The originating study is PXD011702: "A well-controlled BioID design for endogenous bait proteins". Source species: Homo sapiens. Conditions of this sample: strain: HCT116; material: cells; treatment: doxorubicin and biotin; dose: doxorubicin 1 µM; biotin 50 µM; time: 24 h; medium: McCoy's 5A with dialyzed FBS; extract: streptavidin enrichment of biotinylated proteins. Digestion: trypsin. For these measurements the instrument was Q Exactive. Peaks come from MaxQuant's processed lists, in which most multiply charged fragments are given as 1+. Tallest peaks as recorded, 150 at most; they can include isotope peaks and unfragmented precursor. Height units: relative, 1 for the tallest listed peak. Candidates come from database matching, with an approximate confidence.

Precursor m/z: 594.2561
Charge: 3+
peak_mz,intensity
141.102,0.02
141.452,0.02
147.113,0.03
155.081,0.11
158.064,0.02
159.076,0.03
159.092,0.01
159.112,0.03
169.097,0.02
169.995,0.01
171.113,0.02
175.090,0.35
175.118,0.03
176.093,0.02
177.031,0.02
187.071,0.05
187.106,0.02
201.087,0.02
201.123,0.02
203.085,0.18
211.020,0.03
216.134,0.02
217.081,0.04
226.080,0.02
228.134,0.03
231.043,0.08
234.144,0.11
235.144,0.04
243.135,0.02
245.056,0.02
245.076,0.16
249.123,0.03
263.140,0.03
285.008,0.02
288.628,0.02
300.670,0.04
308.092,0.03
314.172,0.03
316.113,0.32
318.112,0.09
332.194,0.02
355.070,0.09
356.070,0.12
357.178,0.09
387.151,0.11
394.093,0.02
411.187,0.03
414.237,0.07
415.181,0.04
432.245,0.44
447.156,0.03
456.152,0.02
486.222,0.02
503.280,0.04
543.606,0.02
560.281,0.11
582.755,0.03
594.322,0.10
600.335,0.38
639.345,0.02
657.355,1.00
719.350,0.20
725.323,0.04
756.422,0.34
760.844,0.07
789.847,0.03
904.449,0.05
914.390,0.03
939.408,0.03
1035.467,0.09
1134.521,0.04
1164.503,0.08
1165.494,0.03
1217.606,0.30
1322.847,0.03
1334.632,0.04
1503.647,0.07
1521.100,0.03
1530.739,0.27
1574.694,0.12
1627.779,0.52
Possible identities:
  MADEAVC(+305.07)VGPAPTSK - 90%
Precursor error: -0.7 ppm
Order not shown by the fragments: M1-A2, A5-V6, P12-T13
Fragment matches: y1 at 147.113, y2 at 234.144, y4 at 432.245, y5 at 503.280, y6 at 600.335, y6^2+ at 300.670, y7 at 657.355, y8 at 756.422, y9 at 1164.503, y9^2+ at 582.755, y13^2+ at 789.847, b2 at 203.085, b3 at 318.112, b4 at 447.156, y2-H2O at 216.134, y3-H2O^2+ at 159.092, y4-H2O at 414.237, y5-H2O^2+ at 243.135, y7-H2O at 639.345, a2 at 175.090, int PA-CO at 141.102, int GP at 155.081, int AD-CO at 159.076, int PA at 169.097, int AV at 171.113, int AD at 187.071, int EA at 201.087, int DE-CO at 217.081, int DE at 245.076, int ADE at 316.113, int APTS at 357.178, int ADEA at 387.151, int DEAV at 415.181, a2 isotope at 176.093